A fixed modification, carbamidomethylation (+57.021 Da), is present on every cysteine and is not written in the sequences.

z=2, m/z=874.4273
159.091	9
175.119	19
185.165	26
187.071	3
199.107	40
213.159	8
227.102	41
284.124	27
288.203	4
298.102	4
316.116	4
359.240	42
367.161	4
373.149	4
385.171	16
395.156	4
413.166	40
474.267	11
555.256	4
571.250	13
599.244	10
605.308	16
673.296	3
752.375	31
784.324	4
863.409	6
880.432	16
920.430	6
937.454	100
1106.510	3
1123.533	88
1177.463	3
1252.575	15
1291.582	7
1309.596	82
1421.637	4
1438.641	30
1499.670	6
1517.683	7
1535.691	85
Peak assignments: 937.454 y8; 1123.533 y9; 1535.691 y13; 1309.596 y11; 359.240 y3; 227.102 internal PE; 199.107 internal PE-CO; 413.166 internal PEGE; 752.375 y6; 1438.641 y12; 284.124 internal PEG; 185.165 a2; 175.119 y1; 605.308 y5; 880.432 y7; 1252.575 y10; 474.267 y4; 599.244 internal PEGEW; 159.091 imm. W; 213.159 b2; 1291.582 y11-H2O; 1517.683 y13-H2O; 863.409 y7-NH3; 920.430 y8-NH3; 316.116 internal EGE; 373.149 internal GEW; 288.203 y2; 298.102 internal EGE-H2O; 1106.510 y9-NH3; 187.071 internal EG
Rank 1: IVPEGEWGQFMDALR
Est. probability: 0.99
Mods: none | Molecular formula: C79H118N20O23S | Calculated monoisotopic mass: 1746.8399 Da | Explained intensity: 93% | Bonds covered: 13 of 14 | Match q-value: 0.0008 | Observed mass: 1746.840 Da

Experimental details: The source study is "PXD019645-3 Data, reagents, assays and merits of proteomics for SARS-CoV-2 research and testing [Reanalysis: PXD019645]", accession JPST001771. Experimental condition: material: cells. The protease here was trypsin. Recorded on Orbitrap Fusion Lumos.